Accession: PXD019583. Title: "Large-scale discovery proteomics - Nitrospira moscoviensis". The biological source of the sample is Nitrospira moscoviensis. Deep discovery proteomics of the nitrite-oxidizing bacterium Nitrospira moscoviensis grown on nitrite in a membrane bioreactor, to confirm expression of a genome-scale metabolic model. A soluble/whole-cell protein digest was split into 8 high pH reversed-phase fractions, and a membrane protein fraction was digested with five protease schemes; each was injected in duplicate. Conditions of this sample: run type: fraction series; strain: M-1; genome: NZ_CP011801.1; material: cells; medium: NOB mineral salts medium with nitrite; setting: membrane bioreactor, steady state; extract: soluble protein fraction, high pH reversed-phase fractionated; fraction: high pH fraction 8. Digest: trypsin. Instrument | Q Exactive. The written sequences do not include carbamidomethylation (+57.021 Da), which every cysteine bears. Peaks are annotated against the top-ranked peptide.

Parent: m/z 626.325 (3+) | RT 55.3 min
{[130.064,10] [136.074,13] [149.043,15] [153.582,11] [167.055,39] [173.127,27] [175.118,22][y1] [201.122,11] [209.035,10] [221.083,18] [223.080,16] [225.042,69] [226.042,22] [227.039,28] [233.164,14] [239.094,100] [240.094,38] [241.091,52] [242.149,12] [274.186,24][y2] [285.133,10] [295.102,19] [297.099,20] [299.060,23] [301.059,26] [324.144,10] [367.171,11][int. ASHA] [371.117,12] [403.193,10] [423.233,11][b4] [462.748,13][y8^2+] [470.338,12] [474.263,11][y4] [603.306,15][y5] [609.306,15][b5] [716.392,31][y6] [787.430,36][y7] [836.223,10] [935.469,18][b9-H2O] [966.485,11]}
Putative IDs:
- ATIHWVSASHAIEAEVR (99%)
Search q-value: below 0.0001
Taxon: Nitrospira moscoviensis
Observed mass: 1875.953 Da
Stretches of unproven order: A1-H4, V6-S9, A14-E15